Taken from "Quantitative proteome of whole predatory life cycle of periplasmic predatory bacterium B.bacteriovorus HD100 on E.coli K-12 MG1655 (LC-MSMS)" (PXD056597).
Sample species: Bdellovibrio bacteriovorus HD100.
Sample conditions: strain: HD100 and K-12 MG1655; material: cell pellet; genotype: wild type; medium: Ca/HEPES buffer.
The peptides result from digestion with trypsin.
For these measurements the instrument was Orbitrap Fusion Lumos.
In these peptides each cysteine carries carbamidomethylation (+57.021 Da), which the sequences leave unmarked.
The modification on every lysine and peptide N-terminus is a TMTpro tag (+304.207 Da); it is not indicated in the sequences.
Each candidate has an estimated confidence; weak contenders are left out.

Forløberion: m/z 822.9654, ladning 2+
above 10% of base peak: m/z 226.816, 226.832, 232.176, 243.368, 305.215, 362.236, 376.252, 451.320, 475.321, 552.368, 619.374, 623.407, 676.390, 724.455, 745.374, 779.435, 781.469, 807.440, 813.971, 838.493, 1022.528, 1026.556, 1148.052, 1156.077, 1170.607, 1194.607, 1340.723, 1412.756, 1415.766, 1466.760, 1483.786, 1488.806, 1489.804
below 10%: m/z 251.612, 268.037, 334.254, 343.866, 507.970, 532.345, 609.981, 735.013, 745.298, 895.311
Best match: GIGSGMGGTATK (prob. 99%)
PTMs: only the fixed ones
Elemental formula: C57[13C]14H123N15[15N]4O22S
Error: +0.0 ppm
Cleavages seen: 11 of 11
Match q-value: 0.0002
Protein match: Large ribosomal subunit protein uL15 (rplO, Q6MJ31)
Location: 23-34
Observed mass: 1643.916 Da
Explained peaks: whole tag at 305.22, b1 at 362.24, y1 at 451.32, b2 at 475.32, b3 at 532.35, y2 at 552.37, b4 at 619.37, y3 at 623.41, b5 at 676.39, y4 at 724.46, y5 at 781.47, b6 at 807.44, p-H2O++ at 813.97, y6 at 838.49, b9 at 1022.53, y8 at 1026.56, y10 at 1170.61, b11 at 1194.61